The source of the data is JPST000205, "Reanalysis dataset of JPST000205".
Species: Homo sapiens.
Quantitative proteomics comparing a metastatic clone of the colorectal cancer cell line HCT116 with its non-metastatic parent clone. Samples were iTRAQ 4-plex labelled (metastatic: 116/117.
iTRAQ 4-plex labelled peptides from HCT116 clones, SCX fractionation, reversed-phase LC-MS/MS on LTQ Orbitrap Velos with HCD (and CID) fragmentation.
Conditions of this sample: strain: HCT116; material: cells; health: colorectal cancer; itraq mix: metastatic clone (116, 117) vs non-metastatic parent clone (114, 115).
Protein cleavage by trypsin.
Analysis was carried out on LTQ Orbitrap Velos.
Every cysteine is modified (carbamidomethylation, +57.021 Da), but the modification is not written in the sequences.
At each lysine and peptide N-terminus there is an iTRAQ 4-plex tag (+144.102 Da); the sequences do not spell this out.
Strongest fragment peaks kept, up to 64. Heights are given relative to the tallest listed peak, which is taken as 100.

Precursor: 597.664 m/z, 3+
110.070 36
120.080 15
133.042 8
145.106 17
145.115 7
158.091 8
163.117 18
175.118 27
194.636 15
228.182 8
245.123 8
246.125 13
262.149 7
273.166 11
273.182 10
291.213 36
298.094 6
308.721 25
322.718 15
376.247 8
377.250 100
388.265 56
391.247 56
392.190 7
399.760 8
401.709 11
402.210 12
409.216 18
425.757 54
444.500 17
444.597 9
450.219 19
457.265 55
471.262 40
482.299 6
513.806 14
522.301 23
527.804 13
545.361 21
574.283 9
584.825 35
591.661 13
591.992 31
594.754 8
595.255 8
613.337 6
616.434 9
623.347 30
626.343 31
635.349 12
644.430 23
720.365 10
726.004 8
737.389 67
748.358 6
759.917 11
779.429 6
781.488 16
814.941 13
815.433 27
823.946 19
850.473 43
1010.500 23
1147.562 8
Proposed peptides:
  QKVHCLNTLFSR (confident, 99%)
Mods: only the fixed ones
Elemental formula: C73[13C]6H131N23[15N]2O20S
Theoretical neutral mass: 1789.9865 Da
Cleavages seen: 11 of 11
Organism: Homo sapiens
Stretches of unproven order: none
Ions assigned:
* 175.118 = y1+
* 262.149 = y2+
* 409.216 = y3+
* 522.301 = y4+
* 623.347 = y5+
* 737.389 = y6+
* 850.473 = y7+
* 1010.500 = y8+
* 1147.562 = y9+
* 574.283 = y9++
* 759.917 = y11++
* 273.166 = b1+
* 545.361 = b2+
* 273.182 = b2++
* 644.430 = b3+
* 322.718 = b3++
* 781.488 = b4+
* 391.247 = b4++
* 471.262 = b5++
* 527.804 = b6++
* 584.825 = b7++
* 635.349 = b8++
* 158.091 = y1-NH3+
* 245.123 = y2-NH3+
* 392.190 = y3-NH3+
* 720.365 = y6-NH3+
* 626.343 = b8-H2O++
* 616.434 = a3+
* 591.661 = p-H2O+++
* 591.992 = p-NH3+++
* 298.094 = internal HC
* 110.070 = imm. H
* 120.080 = imm. F
* 133.042 = imm. C(cam)
* 145.106 = tag ion